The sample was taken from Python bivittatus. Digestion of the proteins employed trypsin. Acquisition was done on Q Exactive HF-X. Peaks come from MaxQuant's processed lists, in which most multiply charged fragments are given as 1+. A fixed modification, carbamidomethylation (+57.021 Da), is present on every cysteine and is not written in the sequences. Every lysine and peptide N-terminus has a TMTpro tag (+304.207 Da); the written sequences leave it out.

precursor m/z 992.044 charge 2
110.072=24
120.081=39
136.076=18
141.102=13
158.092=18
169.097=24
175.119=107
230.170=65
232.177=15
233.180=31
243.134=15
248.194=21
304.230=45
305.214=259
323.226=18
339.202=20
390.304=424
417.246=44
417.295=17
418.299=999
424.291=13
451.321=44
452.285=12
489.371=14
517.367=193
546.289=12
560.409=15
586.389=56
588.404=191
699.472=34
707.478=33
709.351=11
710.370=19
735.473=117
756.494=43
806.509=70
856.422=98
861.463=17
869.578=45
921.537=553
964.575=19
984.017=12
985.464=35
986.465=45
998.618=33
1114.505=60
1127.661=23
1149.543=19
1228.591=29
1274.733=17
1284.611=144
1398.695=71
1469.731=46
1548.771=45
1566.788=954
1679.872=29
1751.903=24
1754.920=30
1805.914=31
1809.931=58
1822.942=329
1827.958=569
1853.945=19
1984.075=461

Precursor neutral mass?
Computed: 1982.073 Da. Method: (m/z − 1.00728) × 2.

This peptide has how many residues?
Residue count: 14.

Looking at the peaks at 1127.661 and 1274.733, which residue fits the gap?
The gap amounts to 147.072; the matching residue is phenylalanine (F) at residue mass 147.068.

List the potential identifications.
LPALGIEEFYELER (confidence 0.99)

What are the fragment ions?
b1 418.299, a1 390.304, intact tag 305.214, y10 1284.611, y1 175.119, y6 856.422, y8 1114.505, b3 586.389, y13-NH3 1548.771, b6 869.578, y3 417.246, b5 756.494, imm(F) 120.081, y7 985.464, b4 699.472, b7 998.618, b8 1127.661, internal-PALG 339.202, y1-NH3 158.092, imm(Y) 136.076, b9 1274.733, y4 546.289, internal-PALGI 452.285, y5 709.351

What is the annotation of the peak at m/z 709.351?
m/z 709.351: y5, the last 5 residues (YELER), charge 1+.

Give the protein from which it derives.
2-(3-amino-3-carboxypropyl)histidine synthase subunit 2 (DPH2, A0A9F2N4X3), residues 26 to 39.

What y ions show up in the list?
y1, y3, y4, y5, y6, y7, y8 and y10.

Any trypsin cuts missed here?
Zero.